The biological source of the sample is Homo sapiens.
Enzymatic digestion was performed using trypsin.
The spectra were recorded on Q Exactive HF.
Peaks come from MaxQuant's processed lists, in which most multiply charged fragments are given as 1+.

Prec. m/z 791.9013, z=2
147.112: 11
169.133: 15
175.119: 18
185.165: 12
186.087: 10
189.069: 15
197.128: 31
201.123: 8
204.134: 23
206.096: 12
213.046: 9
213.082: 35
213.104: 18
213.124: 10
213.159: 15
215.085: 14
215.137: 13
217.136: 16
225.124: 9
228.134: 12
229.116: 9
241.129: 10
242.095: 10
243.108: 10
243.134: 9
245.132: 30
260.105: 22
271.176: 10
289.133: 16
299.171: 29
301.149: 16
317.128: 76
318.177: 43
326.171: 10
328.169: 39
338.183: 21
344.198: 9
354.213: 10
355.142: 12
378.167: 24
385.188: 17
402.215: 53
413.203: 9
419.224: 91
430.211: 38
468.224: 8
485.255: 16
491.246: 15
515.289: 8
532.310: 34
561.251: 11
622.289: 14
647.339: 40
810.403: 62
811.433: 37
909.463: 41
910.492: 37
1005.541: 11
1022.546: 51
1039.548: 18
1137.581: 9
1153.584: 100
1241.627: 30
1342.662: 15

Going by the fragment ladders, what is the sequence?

Converting the precursor at m/z 791.9013 (2+) to neutral mass gives 1581.788 Da.

y series from the C-terminal end, starting value H2O + H+ (19.018):
y1 147.112: +128.094 = K
y2 204.134: +57.022 = G
y3 318.177: +114.043 = N
y4 419.224: +101.047 = T
y5 532.310: +113.086 = L/I
y6 647.339: +115.029 = D
y7 810.403: +163.064 = Y
y8 909.463: +99.060 = V
y9 1022.546: +113.083 = L/I
y10 1153.584: +131.038 = M
Beyond the last y ion, up to the whole peptide (MH+): 429.21 = an unread stretch

From the N-terminus, the b series, with one proton (1.007) as its origin:
b(n) 260.105: +259.098 = a gap, perhaps C + R, or M + Q
b(n) 317.128: +57.023 = G
b(n) 430.211: +113.083 = L/I
b(n) 561.251: +131.040 = M

Together the steps give {259.098}GLMLVYDLTNGK, with each open stretch written as its mass. L stands for leucine or isoleucine, which have the same mass.

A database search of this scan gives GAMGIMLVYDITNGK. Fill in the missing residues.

The gap of 259.098 is GAM, calculated 259.099.
Total: 1581.789 Da calculated, 1581.788 Da from the precursor.

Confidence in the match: confident
Annotation: 147.112 y1 | 185.165 internal LV-CO | 189.069 internal MG | 197.128 internal IT-H2O | 201.123 internal DI-CO | 204.134 y2 | 213.159 internal LV | 215.137 internal IT | 217.136 internal IM-CO | 229.116 internal DI | 242.095 b3-H2O | 245.132 internal IM | 260.105 b3 | 289.133 a4 | 301.149 y3-NH3 | 317.128 b4 | 318.177 y3 | 344.198 internal MLV | 378.167 internal VYD | 402.215 a5 | 419.224 y4 | 430.211 b5 | 491.246 internal LVYD | 515.289 y5-NH3 | 532.310 y5 | 561.251 b6 | 647.339 y6 | 810.403 y7 | 909.463 y8 | 1022.546 y9 | 1153.584 y10